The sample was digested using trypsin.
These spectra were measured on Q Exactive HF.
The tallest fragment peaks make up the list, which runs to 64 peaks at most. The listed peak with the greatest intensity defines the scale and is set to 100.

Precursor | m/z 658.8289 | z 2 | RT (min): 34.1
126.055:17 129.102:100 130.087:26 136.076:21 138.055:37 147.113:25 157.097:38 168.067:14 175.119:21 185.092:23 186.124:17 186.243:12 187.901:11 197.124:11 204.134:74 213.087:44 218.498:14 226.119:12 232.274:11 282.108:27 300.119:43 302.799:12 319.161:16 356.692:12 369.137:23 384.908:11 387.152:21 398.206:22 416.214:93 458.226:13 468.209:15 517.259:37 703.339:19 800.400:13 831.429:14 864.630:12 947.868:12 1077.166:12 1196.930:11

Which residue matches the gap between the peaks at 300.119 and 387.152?
That is a gap of 87.033, so it matches serine (S) (residue mass 87.032).

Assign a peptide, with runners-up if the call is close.
SPDSVKWTPDGK
Confidence: near certain, 99%

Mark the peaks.
- y1, 147.113
- y2, 204.134
- y3, 319.161
- y4, 416.214
- y5, 517.259
- y6, 703.339
- y7, 831.429
- b2, 185.092
- b3, 300.119
- b4, 387.152
- b7, 800.400
- y1-H2O, 129.102
- y1-NH3, 130.087
- y2-H2O, 186.124
- y4-H2O, 398.206
- b3-H2O, 282.108
- b4-H2O, 369.137
- b5-H2O, 468.209
- a2, 157.097
- internal PD, 213.087